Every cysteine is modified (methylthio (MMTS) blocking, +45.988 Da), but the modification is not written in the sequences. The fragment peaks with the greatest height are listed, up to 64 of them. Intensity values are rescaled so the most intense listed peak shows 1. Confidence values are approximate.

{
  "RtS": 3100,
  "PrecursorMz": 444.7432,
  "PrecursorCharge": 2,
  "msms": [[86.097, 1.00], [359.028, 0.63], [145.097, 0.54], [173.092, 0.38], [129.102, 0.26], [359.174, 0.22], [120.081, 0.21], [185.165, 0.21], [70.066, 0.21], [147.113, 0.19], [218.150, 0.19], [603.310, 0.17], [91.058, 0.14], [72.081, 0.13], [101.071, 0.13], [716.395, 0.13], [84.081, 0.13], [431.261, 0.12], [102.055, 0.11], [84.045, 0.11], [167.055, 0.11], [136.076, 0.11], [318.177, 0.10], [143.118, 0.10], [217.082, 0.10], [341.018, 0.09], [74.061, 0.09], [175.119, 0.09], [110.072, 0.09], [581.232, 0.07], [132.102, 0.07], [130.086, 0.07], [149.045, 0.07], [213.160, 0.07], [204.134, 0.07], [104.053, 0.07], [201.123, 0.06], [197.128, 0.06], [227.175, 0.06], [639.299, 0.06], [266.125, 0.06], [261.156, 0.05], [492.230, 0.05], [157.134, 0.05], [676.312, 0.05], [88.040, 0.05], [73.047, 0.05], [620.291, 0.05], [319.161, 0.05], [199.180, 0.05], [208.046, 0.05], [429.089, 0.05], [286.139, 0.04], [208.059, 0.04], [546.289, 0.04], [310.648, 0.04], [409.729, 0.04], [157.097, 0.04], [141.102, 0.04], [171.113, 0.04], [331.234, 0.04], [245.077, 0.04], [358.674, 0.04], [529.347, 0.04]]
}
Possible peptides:
  TALGDIGNK - 99%
Mods: none
Elemental formula: C37H65N11O14
Mass error: +0.7 ppm
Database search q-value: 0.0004
Protein: G2/mitotic-specific cyclin-B1 (Ccnb1, P24860)
Taxon: Mus musculus
Fragment matches:
y1 +K	147.113
y2 +N	261.156
y3 +G	318.177
y4 +I	431.261
y5 +D	546.289
y6 +G	603.310
y7 +L	716.395
b2 +TA	173.092
y1-H2O	129.102
y1-NH3	130.086
a1	74.061
a2	145.097
internal LGD	286.139
imm(K-NH3)	84.081
imm(L/I)	86.097
imm(D)	88.040

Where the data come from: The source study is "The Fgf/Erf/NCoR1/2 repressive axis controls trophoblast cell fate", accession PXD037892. Species of origin: Mus musculus. The study asks how Fgf/Erk signalling inhibition in mouse trophoblast stem cells turns the repressor Erf into a partner of the NCoR1/2 co-repressor complex to drive differentiation. Flag-tagged Erf or Tbl1x was pulled down from nuclear extracts of PD0325901-treated cells and interactors were identified by mass spectrometry. These two runs are Tbl1x-3xFlag pull-downs after PD treatment. Experimental condition: strain: TSGFP trophoblast stem cell line; material: trophoblast stem cells; genotype: Tbl1x-3xFlag overexpression; treatment: PD0325901; dose: 3 µM; extract: anti-FLAG co-immunoprecipitation of nuclear extract, on-bead digest; method: Q Exactive HF. Digestion was done with trypsin. Fragmented using HCD.